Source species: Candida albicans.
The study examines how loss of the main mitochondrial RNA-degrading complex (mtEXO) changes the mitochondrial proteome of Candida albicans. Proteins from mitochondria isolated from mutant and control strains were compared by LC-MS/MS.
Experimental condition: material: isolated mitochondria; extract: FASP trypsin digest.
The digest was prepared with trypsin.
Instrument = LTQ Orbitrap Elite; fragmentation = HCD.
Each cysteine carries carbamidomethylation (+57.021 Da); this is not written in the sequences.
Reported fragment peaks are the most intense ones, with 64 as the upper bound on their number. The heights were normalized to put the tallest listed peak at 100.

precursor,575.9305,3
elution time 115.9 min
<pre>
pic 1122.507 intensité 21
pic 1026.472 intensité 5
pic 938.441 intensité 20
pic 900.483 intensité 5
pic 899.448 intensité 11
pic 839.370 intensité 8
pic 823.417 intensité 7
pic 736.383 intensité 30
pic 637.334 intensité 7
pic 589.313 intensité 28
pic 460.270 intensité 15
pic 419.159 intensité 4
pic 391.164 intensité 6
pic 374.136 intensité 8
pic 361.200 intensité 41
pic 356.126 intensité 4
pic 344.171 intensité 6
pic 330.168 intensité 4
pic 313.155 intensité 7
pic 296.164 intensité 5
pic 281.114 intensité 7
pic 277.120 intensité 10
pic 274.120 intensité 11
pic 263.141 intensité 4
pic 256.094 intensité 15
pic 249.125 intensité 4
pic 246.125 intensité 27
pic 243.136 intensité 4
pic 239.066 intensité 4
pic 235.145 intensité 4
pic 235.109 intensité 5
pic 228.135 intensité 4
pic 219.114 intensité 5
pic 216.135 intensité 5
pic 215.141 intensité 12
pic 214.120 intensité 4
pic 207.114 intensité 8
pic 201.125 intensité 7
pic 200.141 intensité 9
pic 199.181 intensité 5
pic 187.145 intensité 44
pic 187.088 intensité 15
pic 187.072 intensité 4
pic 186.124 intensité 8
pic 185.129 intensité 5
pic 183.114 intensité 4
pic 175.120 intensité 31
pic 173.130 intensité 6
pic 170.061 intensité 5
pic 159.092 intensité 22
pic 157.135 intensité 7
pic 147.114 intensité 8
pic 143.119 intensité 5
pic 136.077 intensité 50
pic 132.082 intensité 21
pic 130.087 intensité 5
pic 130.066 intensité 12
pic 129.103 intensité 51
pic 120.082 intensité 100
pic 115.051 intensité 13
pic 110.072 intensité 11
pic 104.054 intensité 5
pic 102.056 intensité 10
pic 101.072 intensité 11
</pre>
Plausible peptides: {"SWDSKPWSFEDWR": 0.90}
Modifications: none | Calculated mass: 1724.7583 Da | Precursor error: +6.6 ppm | Cleavages seen: 5 of 12 | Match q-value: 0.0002 | From protein: Vacuolar protein sorting-associated protein (VPS13, A0A1D8PMH5) | Protein positions: 1850-1862 | Species: Candida albicans | Neutral mass: 1724.770 Da
Explained peaks: y1 = 175.12, y2 = 361.20, y6 = 839.37, y8 = 1122.51, b2 = 274.12, y2-NH3 = 344.17, a2 = 246.13, imm. E = 102.06, imm. F = 120.08, imm. W = 159.09